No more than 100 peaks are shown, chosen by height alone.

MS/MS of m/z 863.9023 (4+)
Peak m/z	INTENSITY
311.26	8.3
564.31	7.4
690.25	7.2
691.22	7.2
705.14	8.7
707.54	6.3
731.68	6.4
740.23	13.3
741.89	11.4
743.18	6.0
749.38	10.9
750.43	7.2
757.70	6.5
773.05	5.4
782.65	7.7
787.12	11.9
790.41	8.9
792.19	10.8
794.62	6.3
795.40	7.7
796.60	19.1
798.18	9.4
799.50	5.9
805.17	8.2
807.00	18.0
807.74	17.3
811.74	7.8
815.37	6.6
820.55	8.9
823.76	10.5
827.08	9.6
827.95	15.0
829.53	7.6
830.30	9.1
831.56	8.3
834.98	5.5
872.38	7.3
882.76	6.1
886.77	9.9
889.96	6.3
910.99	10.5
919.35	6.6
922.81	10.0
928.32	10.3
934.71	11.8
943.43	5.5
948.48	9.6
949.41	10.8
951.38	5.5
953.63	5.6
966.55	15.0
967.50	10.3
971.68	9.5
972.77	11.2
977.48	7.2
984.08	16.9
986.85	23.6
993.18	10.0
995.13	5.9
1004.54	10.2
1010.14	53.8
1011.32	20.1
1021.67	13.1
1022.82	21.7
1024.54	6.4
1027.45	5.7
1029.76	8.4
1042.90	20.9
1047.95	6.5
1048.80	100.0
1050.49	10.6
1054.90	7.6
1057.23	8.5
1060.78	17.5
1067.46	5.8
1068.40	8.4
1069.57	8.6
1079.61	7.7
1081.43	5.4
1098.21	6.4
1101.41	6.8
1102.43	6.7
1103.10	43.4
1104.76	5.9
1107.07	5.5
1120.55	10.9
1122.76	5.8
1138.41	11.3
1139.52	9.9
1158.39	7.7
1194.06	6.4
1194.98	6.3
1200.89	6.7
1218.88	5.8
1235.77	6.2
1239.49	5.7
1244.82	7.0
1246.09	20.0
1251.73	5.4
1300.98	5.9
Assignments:
311.26	y2
690.25	b6-NH3
795.40	y7
948.48	y9-H2O or b29+++
949.41	y29+++ or y9-NH3
966.55	y9
967.50	y9 13C
993.18	y30+++
1021.67	b10
1050.49	y10-NH3 or a11
1067.46	y10
1120.55	y11-H2O
1251.73	y12
Top candidate: NC(cam)DSMVSIGGGSAHDC(cam)AKGIALLATNGGKIADYE
Chance of being right: 0.99
Chemical formula: C142H230N42O52S3
Theoretical neutral mass: 3451.5806 Da
Precursor error: -0.2 ppm
Explained intensity: 11%
Bond coverage: 7 of 33
Protein: Alcohol dehydrogenase 4 (adh4, Q09669)
Residues: 131-164
Taxon: Schizosaccharomyces pombe
Neutral mass: 3451.580 Da
Residues whose order the peaks leave open: N1-S4, M5-G10, G11-L22, L23-A24, N26-G27, G28-D32, Y33-E34

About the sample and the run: Organism(s): Schizosaccharomyces pombe OY26. The sample: strain: oy26; material: whole cell lysate; extract: in-gel digest with GluC. The protein sample was treated with Glu-C for digestion. Mass spectrometer: LTQ Orbitrap Elite. Fragmentation method: CID. MS2 resolution: low (0.5 m/z tolerance).